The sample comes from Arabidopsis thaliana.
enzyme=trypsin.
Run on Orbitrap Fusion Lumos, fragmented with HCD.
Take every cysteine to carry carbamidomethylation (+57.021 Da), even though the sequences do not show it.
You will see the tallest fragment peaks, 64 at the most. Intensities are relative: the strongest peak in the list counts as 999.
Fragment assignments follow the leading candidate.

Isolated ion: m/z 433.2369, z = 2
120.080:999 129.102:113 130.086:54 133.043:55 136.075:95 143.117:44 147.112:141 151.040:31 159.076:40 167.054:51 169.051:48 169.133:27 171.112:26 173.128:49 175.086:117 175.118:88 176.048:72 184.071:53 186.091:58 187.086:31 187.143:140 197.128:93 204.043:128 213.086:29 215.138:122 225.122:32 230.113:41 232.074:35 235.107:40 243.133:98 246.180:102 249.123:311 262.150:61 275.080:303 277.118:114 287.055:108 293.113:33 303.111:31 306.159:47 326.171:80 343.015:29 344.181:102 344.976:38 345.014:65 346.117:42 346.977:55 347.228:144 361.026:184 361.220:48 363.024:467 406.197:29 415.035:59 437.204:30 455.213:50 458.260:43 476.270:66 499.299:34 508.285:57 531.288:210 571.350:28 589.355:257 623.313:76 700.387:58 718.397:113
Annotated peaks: 147.112 (y1 +K); 246.180 (y2 +V); 347.228 (y3 +T); 476.270 (y4 +E); 589.355 (y5 +L); 718.397 (y6 +E); 277.118 (b2 +FE); 129.102 (y1-H2O); 130.086 (y1-NH3); 458.260 (y4-H2O); 700.387 (y6-H2O); 249.123 (a2); 326.171 (int(LET-H2O)); 344.181 (int(LET)); 120.080 (F immonium)
Proposed peptide: FELETVK (confidence 99%)
PTMs: none; Explained intensity: 42%; Backbone bonds with an ion: 6 of 6; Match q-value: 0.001